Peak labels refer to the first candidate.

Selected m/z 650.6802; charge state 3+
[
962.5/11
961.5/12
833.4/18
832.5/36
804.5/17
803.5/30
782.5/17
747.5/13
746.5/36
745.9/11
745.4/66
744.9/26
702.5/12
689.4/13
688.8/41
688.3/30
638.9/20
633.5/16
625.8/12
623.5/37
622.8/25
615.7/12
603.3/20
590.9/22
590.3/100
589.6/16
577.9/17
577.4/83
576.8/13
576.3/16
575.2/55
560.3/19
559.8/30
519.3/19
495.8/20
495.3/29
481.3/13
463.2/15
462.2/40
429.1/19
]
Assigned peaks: 462.2 is y4 | 575.2 is y5 | 688.3 is y6 | 745.4 is y7 | 832.5 is y8 | 961.5 is y9 | 481.3 is y9++ | 803.5 is b5 | 559.8 is b7++ | 688.8 is b10++ | 744.9 is b11++ | 622.8 is b9-H2O++ | 463.2 is y4 isotope | 576.3 is y5 isotope | 804.5 is b5 isotope | 833.4 is y8 isotope
Call: [TMTpro]-EQLAGWESGLIDTAR (very high, 99%)
Modified residues: a TMTpro tag on the N-terminus
Formula: C79[13C]7H137N21[15N]2O28
Matched intensity: 44%
Source protein: Hsp18 transcriptional regulator (KY5_7553c, A0A291QLI6)
Residues the ladder does not order: E1-G5, D12-R15

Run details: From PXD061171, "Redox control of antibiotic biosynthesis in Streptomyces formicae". Taxon: Streptomyces formicae. Sample details: material: whole-cell biomass; medium: SFM agar; time: 5 days growth. Cleaved with trypsin. How were the spectra acquired? On Orbitrap Eclipse, using CID. Fragments were measured at unit resolution, so match them within 0.5 m/z.